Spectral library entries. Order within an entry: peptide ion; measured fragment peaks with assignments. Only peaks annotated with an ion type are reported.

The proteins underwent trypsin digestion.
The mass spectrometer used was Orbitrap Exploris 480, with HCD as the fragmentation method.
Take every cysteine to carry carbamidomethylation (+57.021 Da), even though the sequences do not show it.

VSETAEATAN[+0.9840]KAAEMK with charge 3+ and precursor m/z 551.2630
102.05 73 imm E
129.10 96 y1-H2O
130.09 15 y1-NH3
147.11 38 y1
159.11 56 a2
169.10 15 b2-H2O
187.11 39 b2
278.15 31 y2
545.59 16 precursor-NH3+++
582.78 16 y11++
609.29 15 y12-H2O++
618.30 41 y12++
668.82 60 y13++
677.36 15 y6
724.34 29 y14-H2O++
733.35 45 y14++
767.86 25 y15-H2O++
776.86 100 y15++
792.39 18 y7
863.43 23 y8
964.48 37 y9
1035.51 40 y10
1164.56 20 y11
Confidence in the match: 98%